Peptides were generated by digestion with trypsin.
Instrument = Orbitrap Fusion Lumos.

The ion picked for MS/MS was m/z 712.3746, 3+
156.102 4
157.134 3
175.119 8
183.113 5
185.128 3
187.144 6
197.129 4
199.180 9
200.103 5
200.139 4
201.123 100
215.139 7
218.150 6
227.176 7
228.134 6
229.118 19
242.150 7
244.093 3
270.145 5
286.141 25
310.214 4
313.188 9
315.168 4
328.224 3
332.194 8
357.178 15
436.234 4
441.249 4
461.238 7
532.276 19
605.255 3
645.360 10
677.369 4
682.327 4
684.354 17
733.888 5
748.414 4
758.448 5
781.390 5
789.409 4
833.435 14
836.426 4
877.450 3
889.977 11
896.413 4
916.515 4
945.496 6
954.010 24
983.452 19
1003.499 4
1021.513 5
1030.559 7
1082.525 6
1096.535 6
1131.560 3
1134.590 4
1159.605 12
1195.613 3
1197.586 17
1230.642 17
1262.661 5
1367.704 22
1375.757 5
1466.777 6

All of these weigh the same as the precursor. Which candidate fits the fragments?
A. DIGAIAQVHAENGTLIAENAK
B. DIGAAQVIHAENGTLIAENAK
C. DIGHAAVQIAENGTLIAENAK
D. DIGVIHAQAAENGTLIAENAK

A

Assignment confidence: near certain
Ions assigned:
| m/z | ion |
|---|---|
| 157.134 | int. AI-CO |
| 185.128 | int. AI |
| 187.144 | int. TL-CO |
| 197.129 | int. TL-H2O |
| 199.180 | int. LI-CO |
| 200.103 | int. AQ |
| 200.139 | y2-H2O |
| 201.123 | a2 |
| 215.139 | int. TL |
| 218.150 | y2 |
| 227.176 | int. LI |
| 228.134 | int. QV |
| 229.118 | b2 |
| 242.150 | int. IGA |
| 244.093 | int. EN |
| 286.141 | b3 |
| 310.214 | int. TLI-H2O |
| 313.188 | int. IAQ |
| 315.168 | y3-NH3 |
| 328.224 | int. TLI |
| 332.194 | y3 |
| 357.178 | b4 |
| 436.234 | int. AQVH |
| 461.238 | y4 |
| 532.276 | y5 |
| 645.360 | y6 |
| 684.354 | y13^2+ |
| 733.888 | y14^2+ |
| 758.448 | y7 |
| 789.409 | y15-NH3^2+ |
| 833.435 | y16^2+ |
| 889.977 | y17^2+ |
| 916.515 | y9 |
| 945.496 | y19-NH3^2+ |
| 954.010 | y19^2+ |
| 1030.559 | y10 |
| 1159.605 | y11 |
| 1230.642 | y12 |
| 1367.704 | y13 |
| 1466.777 | y14 |